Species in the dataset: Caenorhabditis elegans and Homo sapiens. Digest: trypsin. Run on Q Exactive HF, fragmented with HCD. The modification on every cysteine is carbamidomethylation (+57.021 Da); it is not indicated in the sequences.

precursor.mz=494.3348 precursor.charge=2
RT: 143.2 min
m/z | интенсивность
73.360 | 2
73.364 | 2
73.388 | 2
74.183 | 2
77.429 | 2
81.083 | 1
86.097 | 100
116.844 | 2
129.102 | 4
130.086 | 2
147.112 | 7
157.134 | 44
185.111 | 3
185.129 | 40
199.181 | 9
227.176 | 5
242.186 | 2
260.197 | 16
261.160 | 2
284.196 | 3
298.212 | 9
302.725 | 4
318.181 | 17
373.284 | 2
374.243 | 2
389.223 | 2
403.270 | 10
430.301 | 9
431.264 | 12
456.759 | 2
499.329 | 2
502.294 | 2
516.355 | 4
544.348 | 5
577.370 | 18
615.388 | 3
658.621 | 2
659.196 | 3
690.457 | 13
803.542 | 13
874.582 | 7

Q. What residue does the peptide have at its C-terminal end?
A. K (lysine).

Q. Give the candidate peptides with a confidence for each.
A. LALLFGIIK
Confidence: very strong

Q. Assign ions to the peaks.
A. 86.097 -> imm(L/I) | 129.102 -> y_1-H2O | 130.086 -> y_1-NH3 | 147.112 -> y_1 | 157.134 -> a_2 | 185.129 -> b_2 | 199.181 -> internal LL-CO | 227.176 -> internal LL | 242.186 -> y_2-H2O | 260.197 -> y_2 | 261.160 -> internal LF | 284.196 -> internal GII | 298.212 -> b_3 | 318.181 -> internal LFG | 373.284 -> y_3 | 374.243 -> internal LLF | 430.301 -> y_4 | 431.264 -> internal LLFG | 577.370 -> y_5 | 615.388 -> b_6 | 690.457 -> y_6 | 803.542 -> y_7 | 874.582 -> y_8

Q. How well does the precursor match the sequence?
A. Error in ppm: +2.2 (calculated m/z 494.3337).

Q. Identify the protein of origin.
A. LiPid Depleted (lpd-9, Q22641, Caenorhabditis elegans), residues 90 to 98.

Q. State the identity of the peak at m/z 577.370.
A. m/z 577.370 is labelled y_5, which refers to the last 5 residues (FGIIK), charge 1+.

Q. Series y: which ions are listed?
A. y1, y2, y3, y4, y5, y6, y7 and y8.